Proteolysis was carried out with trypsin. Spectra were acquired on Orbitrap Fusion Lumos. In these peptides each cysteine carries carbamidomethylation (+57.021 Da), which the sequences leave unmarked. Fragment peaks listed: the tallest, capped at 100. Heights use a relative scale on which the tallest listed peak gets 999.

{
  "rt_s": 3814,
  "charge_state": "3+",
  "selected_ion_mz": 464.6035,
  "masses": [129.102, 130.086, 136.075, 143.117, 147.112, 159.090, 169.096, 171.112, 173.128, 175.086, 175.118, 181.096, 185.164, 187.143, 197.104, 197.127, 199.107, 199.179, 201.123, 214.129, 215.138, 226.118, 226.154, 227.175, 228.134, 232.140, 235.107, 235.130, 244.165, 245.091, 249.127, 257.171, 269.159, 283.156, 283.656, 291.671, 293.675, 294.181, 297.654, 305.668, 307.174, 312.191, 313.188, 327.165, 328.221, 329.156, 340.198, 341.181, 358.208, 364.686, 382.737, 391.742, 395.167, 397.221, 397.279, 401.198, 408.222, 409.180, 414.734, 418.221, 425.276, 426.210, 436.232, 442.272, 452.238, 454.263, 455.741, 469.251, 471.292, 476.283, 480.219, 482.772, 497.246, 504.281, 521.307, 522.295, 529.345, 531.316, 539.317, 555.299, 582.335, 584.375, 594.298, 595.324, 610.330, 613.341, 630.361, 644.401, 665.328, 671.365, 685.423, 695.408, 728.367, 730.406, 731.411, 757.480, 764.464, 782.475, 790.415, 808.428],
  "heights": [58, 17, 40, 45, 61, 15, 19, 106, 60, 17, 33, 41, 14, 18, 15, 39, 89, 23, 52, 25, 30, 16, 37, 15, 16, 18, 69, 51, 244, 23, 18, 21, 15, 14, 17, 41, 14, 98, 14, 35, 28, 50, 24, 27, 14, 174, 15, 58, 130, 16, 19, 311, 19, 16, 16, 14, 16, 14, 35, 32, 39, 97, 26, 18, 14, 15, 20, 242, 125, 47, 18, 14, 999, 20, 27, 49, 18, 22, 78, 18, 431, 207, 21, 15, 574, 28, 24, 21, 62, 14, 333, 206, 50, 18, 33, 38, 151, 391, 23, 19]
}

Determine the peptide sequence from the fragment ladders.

Given a precursor m/z of 464.6035 and a charge of 3+, the neutral mass equals 1390.789 Da.

y ions: C-terminus first, starting mass water plus a proton (19.018):
y1 147.112: +128.094 = K
y2 244.165: +97.053 = P
y3 358.208: +114.043 = N
y4 471.292: +113.084 = L/I
y5 584.375: +113.083 = L/I
y6 685.423: +101.048 = T
y7 782.475: +97.052 = P
Mass difference, last y ion to MH+: 609.32 = a gap of unknown composition

b-ion series, N-terminus onward, starting at 1.007 (a proton):
b2 214.129: +213.122 = tentatively G + R, or N + V, order unknown
b3 329.156: +115.027 = D
b4 426.210: +97.054 = P
b5 497.246: +71.036 = A
b6 610.330: +113.084 = L/I
b8 808.428: +198.098 = tentatively P + T, order unknown

That gives (213.122 Da)DPALPTLLNPK; these steps do not settle the rest. Mass does not tell L from I, so L stands for either.

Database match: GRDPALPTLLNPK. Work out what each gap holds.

213.122 = GR (calculated 213.123)
Calculated mass 1390.793 Da; observed 1390.789 Da.

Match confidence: 99%
Assignments: 497.246 is b(5); 610.330 is b(6); 582.335 is a(6); 782.475 is y(7); 685.423 is y(6); 391.742 is y(7)^2+; 244.165 is y(2); 469.251 is a(5); 584.375 is y(5); 329.156 is b(3); 764.464 is y(7)-18; 358.208 is y(3); 471.292 is y(4); 171.112 is internal PT-28; 294.181 is internal LPT-18; 426.210 is b(4); 199.107 is internal PT; 539.317 is internal PTLLN; 147.112 is y(1); 129.102 is y(1)-18; 341.181 is y(3)-17; 312.191 is internal LPT; 181.096 is internal PT-18; 197.127 is internal TL-18; 425.276 is internal LPTL; 226.154 is y(2)-18; 305.668 is b(6)^2+; 215.138 is internal TL; 214.129 is b(2); 199.179 is internal LL-28; 790.415 is b(8)-18; 808.428 is b(8); 169.096 is internal PA; 382.737 is y(7)-18^2+; 480.219 is b(5)-17; 187.143 is internal TL-28; 249.127 is b(5)^2+; 130.086 is y(1)-17; 228.134 is internal LN; 197.104 is b(2)-17; 227.175 is internal LL; 454.263 is y(4)-17; 340.198 is y(3)-18; 409.180 is b(4)-17; 328.221 is internal TLL